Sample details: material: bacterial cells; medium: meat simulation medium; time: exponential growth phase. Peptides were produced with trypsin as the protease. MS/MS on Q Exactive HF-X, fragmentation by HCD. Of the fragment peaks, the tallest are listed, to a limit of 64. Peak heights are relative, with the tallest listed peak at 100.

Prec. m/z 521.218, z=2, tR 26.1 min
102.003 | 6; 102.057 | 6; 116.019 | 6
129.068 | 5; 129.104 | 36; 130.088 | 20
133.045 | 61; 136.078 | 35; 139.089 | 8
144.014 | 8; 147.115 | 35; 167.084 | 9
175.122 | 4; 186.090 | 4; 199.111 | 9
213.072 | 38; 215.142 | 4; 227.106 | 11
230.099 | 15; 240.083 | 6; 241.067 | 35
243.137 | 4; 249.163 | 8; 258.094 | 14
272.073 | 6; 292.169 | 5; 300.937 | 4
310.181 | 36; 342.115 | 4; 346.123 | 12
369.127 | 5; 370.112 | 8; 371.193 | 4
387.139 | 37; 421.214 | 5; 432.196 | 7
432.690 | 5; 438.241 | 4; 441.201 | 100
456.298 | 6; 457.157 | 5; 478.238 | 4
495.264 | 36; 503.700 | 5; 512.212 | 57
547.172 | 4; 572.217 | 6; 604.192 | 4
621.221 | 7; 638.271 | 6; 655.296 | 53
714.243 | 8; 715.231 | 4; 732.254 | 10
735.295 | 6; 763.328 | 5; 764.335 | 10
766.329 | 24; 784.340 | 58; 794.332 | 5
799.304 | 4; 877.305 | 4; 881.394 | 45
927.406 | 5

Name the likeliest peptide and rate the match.
C(cam)PEC(cam)GQYK (prob. 0.99)

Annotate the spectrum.
- y1, 147.115
- y2, 310.181
- y3, 438.241
- y4, 495.264
- y5, 655.296
- y6, 784.340
- y7, 881.394
- y7^2+, 441.201
- b2, 258.094
- b3, 387.139
- b4, 547.172
- b5, 604.192
- b6, 732.254
- y1-H2O, 129.104
- y1-NH3, 130.088
- y2-H2O, 292.169
- y3-NH3, 421.214
- y4-NH3, 478.238
- y5-NH3, 638.271
- y6-H2O, 766.329
- y7-H2O^2+, 432.196
- y7-NH3^2+, 432.690
- b2-H2O, 240.083
- b3-H2O, 369.127
- b6-H2O, 714.243
- b6-NH3, 715.231
- b7-H2O, 877.305
- a1, 133.045
- a2, 230.099
- parent-H2O^2+, 512.212
- GQ internal, 186.090
- PE-CO internal, 199.111
- PE internal, 227.106
- C(cam)GQ internal, 346.123
- PEC(cam)GQ internal, 572.217
- immonium E, 102.057
- immonium Y, 136.078

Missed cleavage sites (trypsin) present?
Zero missed sites.

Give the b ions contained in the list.
b2, b3, b4, b5 and b6.

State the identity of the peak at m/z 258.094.
Identity of m/z 258.094: b2 - the first 2 residues (CP), charge 1+.